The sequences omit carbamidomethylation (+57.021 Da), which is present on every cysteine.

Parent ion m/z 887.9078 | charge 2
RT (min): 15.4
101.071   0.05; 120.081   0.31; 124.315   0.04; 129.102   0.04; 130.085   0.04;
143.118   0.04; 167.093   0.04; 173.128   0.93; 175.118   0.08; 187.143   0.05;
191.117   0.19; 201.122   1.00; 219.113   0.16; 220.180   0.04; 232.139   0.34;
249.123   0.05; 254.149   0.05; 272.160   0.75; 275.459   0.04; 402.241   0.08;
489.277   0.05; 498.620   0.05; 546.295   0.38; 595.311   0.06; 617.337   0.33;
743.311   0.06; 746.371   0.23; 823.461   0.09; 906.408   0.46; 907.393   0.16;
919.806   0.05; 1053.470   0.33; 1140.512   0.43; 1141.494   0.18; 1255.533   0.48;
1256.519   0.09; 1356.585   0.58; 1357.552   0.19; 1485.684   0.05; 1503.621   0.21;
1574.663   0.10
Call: TVAFTDSFCEAGSGIGR (prob. 0.99)
Elemental formula: C75H115N21O27S; Theoretical neutral mass: 1773.7992 Da; Mass error: +1.0 ppm; Share of listed intensity explained: 83%; Backbone bonds with an ion: 14 of 16; Taxon: Dictyostelium discoideum; Measured neutral mass: 1773.801 Da
Fragment matches:
175.118: y1
232.139: y2
402.241: y4
489.277: y5
546.295: y6
617.337: y7
746.371: y8
906.408: y9
1053.470: y10
1140.512: y11
1255.533: y12
1356.585: y13
1574.663: y15
201.122: b2
272.160: b3
743.311: y14-H2O^2
254.149: b3-H2O
173.128: a2
191.117: internal AF-CO
219.113: internal AF
249.123: internal FT
120.081: Imm-F

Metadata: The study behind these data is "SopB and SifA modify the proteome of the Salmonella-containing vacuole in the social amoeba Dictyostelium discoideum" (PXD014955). The study's record names Dictyostelium discoideum and Salmonella enterica subsp. enterica serovar Typhimurium str. 14028S. Conditions of this sample: fraction: gel slice 4. Digestion was done with trypsin. Instrument: Q Exactive, HCD.